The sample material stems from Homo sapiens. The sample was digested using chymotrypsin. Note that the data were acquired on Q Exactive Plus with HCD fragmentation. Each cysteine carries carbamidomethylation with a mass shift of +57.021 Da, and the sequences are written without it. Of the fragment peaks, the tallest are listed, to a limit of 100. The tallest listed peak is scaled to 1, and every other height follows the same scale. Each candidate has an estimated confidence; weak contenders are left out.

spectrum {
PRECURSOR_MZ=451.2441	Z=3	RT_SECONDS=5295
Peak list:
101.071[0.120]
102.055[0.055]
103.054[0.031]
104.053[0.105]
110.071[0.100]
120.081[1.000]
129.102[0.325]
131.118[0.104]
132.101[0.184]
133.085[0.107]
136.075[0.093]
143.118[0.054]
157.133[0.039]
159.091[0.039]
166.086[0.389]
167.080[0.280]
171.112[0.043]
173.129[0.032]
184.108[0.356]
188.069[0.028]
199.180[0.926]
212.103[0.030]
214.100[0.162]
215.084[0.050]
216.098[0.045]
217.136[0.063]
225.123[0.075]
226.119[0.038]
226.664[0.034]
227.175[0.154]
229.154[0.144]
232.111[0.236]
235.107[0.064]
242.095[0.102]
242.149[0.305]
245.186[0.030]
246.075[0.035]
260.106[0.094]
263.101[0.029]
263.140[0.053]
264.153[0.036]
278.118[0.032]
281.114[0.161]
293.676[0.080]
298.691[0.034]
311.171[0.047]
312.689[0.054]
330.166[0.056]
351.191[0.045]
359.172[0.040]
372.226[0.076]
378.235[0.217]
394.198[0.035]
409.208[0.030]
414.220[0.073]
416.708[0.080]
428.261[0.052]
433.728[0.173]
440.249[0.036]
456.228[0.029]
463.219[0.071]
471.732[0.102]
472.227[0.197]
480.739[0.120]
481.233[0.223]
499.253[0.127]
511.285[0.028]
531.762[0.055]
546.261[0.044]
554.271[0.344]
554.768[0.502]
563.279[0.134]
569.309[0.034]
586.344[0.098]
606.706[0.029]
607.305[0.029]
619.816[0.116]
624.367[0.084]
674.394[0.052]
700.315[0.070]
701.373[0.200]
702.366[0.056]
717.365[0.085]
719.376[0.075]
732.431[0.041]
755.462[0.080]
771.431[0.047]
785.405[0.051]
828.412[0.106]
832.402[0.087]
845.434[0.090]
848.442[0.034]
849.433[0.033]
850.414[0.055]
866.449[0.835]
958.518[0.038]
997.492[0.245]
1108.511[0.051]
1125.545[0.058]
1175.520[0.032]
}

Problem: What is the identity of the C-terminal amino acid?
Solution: The residue is phenylalanine (F).

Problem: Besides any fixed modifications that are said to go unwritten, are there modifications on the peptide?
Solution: No reportable modification.

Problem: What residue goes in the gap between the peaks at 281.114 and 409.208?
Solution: The match is lysine (K): gap 128.094, residue mass 128.095.

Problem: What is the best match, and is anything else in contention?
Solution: IIQMPRFGKDF, probability 99%

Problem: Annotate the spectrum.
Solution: 101.071 (Q immonium), 104.053 (M immonium), 120.081 (F immonium), 166.086 (y1), 199.180 (a2), 227.175 (b2), 232.111 (internal QM-CO), 242.149 (internal IQ), 260.106 (internal QM), 263.101 (y2-H2O), 281.114 (y2), 409.208 (y3), 433.728 (y7 2+), 499.253 (y8 2+), 554.271 (y9-H2O 2+), 554.768 (y9-NH3 2+), 563.279 (y9 2+), 586.344 (internal PRFGK), 619.816 (y10 2+), 701.373 (internal PRFGKD), 848.442 (y7-H2O), 849.433 (y7-NH3), 866.449 (y7), 997.492 (y8), 1108.511 (y9-NH3), 1125.545 (y9)